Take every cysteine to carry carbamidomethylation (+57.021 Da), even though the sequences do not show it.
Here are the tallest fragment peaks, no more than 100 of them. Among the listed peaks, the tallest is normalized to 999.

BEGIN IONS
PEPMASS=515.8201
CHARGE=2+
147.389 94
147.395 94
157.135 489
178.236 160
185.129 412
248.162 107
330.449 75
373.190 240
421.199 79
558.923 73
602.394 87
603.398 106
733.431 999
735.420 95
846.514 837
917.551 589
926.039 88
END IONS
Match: LAIMQLITK
Probability: 0.99
Modified residues: none
Chemical formula: C47H87N11O12S
Precursor mass error: +0.0 ppm
Observed mass: 1029.626 Da
Residues the ladder does not order: Q5-I7, T8-K9
Peaks accounted for: y6 at 733.431, y7 at 846.514, y8 at 917.551, a2 at 157.135, b2 at 185.129, int IMQ at 373.190, y2 at 248.162, y5 at 602.394

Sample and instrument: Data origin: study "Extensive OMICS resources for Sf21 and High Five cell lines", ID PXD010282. The study covers Spodoptera frugiperda and Trichoplusia ni. Recorded for this sample: strain: High Five; material: cells; extract: tryptic peptides, high pH reversed-phase prefractionated; method: MaxQuant Andromeda peak list, HCD FTMS. Proteins were subjected to digestion with trypsin. Peaks come from MaxQuant's processed lists, in which most multiply charged fragments are given as 1+.